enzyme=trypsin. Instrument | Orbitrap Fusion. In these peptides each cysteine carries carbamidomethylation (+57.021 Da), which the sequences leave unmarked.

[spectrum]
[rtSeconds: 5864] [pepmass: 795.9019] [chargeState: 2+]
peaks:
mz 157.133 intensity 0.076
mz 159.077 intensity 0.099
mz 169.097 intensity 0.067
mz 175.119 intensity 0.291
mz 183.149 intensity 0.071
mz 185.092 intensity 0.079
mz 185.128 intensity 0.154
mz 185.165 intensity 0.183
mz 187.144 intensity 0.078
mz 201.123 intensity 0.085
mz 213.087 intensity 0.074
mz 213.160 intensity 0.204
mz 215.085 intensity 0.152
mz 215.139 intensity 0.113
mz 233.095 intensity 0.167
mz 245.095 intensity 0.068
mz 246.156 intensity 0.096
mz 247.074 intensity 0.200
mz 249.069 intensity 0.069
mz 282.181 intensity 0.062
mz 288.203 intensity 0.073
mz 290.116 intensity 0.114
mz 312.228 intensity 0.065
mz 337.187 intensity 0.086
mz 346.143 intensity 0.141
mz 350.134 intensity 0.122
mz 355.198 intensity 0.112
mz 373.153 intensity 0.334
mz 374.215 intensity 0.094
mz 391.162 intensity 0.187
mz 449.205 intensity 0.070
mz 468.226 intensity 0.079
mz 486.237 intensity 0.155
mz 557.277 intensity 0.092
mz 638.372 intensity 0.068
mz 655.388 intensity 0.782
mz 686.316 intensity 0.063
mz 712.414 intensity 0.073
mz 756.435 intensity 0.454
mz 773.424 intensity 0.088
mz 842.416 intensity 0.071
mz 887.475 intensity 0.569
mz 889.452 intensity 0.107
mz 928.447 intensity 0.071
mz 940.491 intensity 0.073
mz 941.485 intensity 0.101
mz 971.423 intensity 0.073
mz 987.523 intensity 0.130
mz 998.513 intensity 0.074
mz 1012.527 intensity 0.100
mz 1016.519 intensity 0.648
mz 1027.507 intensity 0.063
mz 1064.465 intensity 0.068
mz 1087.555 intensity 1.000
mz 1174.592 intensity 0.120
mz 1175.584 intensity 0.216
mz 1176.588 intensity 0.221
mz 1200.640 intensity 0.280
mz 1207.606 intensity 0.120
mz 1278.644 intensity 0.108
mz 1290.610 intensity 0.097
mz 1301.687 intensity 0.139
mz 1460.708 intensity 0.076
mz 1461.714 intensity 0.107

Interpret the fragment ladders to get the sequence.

The precursor at m/z 795.9019, charge 2+, has a neutral mass of 1589.789 Da.

Start at 19.018 (water plus a proton) and follow the y series from the C-terminus:
y1 175.119: +156.101 = R
y2 246.156: +71.037 = A
y3 374.215: +128.059 = Q
y? 655.388: +281.173 = a stretch of undetermined residues
y? 756.435: +101.047 = T
y? 887.475: +131.040 = M
y? 1016.519: +129.044 = E
y? 1087.555: +71.036 = A
y? 1200.640: +113.085 = L/I
y? 1301.687: +101.047 = T
What is left from the last y ion to MH+: 289.11 = a stretch of undetermined residues

The b ions, taken from the N-terminus, build up from a proton (1.007):
b2 159.077: +158.070 = possibly A + S, or G + T (order not shown)
b3 290.116: +131.039 = M
b4 391.162: +101.046 = T

So far the sequence reads <gap 158.070>MTLAEMT<gap 281.173>QAR, with masses in place of the unread parts. Leu and Ile weigh the same, so both are written L.

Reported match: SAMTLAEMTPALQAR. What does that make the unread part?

SA accounts for the 158.070 gap (calc. 158.069).
PAL accounts for the 281.173 gap (calc. 281.174).
Calculated mass 1589.791 Da; observed 1589.789 Da.

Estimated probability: 0.99
Peaks accounted for: 157.13 (int(LA-CO)), 159.08 (b2), 169.10 (int(PA)), 175.12 (y1), 185.13 (int(LA)), 187.14 (int(TL-CO)), 215.09 (int(MT-H2O)), 215.14 (int(TL)), 233.10 (int(MT)), 246.16 (y2), 282.18 (int(PAL)), 290.12 (b3), 373.15 (b4-H2O), 374.22 (y3), 391.16 (b4), 486.24 (b5-H2O), 557.28 (b6-H2O), 655.39 (y6), 686.32 (b7-H2O), 756.44 (y7), 887.48 (y8), 998.51 (y9-H2O), 1016.52 (y9), 1087.56 (y10), 1200.64 (y11), 1301.69 (y12)